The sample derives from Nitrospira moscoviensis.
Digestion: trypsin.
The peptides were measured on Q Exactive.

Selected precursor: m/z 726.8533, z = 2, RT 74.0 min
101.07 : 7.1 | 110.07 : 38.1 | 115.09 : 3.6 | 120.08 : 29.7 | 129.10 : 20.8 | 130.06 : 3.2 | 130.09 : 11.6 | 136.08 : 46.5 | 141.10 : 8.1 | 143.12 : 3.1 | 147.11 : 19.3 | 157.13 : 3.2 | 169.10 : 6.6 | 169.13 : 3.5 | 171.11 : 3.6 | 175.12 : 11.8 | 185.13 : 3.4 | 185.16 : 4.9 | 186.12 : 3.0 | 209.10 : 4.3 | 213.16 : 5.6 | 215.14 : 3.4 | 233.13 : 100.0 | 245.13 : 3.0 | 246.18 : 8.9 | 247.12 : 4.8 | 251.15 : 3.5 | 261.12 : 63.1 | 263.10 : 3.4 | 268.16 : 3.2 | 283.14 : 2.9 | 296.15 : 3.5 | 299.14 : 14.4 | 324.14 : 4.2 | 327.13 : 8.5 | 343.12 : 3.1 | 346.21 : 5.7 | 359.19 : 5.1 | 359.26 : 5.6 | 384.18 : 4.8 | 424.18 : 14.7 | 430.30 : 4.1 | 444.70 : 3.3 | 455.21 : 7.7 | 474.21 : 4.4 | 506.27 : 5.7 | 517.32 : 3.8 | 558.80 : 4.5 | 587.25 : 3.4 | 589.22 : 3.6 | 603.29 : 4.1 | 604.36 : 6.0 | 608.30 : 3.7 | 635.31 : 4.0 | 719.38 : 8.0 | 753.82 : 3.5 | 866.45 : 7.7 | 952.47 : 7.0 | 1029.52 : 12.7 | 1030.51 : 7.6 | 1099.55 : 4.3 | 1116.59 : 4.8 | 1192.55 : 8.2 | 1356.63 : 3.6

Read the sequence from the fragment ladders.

The precursor m/z of 726.8533 at charge 2+ translates to a neutral mass of 1451.692 Da.

y ladder from the C-terminus, baseline water + proton = 19.018:
y1 147.11: +128.09 = K
y2 246.18: +99.07 = V
y3 359.26: +113.08 = L/I
y4 430.30: +71.04 = A
y5 517.32: +87.02 = S
y6 604.36: +87.04 = S
y7 719.38: +115.02 = D
y8 866.45: +147.07 = F
y9 1029.52: +163.07 = Y
Remainder from the last y ion to MH+: 423.18 = a gap that this step does not resolve

Reading from the N-terminal end, the b series starts at a proton (1.007):
b2 261.12: +260.11 = possibly L/I + M(+15.99), or P + Y
b3 424.18: +163.06 = Y
b4 587.25: +163.07 = Y

Together the steps give [260.11]YYFDSSALVK, with each open stretch written as its mass. L stands for leucine or isoleucine, which have the same mass.

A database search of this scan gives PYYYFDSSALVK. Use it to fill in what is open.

The gap of 260.11 is PY, calculated 260.116.
Its calculated mass is 1451.697 Da, and the precursor gives 1451.692.

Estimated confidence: high, 99%
Peak identities:
147.11,y1
246.18,y2
359.26,y3
430.30,y4
517.32,y5
604.36,y6
719.38,y7
866.45,y8
1029.52,y9
261.12,b2
424.18,b3
587.25,b4
129.10,y1-H2O
130.09,y1-NH3
233.13,a2
157.13,AL-CO internal
185.13,AL internal
185.16,LV-CO internal
213.16,LV internal
263.10,FD internal
299.14,YY-CO internal
327.13,YY internal
359.19,SSAL internal
589.22,YYFD internal
120.08,immonium F
136.08,immonium Y